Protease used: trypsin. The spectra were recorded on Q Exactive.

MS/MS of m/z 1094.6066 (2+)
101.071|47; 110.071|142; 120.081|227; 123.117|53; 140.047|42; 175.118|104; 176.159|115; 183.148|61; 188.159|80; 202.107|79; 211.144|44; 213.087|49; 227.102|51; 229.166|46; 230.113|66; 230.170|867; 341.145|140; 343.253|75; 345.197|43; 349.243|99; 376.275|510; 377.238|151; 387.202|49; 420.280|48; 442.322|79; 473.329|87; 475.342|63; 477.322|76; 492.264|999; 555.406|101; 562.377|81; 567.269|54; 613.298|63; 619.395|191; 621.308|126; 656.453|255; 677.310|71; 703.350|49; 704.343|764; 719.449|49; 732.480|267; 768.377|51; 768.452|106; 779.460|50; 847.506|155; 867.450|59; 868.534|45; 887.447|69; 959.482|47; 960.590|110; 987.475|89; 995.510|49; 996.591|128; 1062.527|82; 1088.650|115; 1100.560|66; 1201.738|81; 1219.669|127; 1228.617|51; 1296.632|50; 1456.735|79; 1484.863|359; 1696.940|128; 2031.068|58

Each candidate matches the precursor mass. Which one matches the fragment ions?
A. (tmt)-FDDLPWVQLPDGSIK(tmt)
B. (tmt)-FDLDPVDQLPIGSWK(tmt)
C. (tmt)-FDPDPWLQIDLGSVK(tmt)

Choose C, (tmt)-FDPDPWLQIDLGSVK(tmt). Ion types: b and y; matched: 4 for A, 4 for B and 18 for C.

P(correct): 99%
Marked peaks:
  492.264 b2
  230.170 cleaved tag
  704.343 b4
  376.275 y1
  1484.863 y11
  732.480 y5
  120.081 Imm-F
  619.395 y4
  847.506 y6
  377.238 b1
  1696.940 y13
  1088.650 y8
  960.590 y7
  349.243 a1
  987.475 b6
  1201.738 y9
  562.377 y3
  1456.735 b10
  1100.560 b7
  475.342 y2
  1228.617 b8
  213.087 int(DP)
  101.071 Imm-Q
  959.482 a6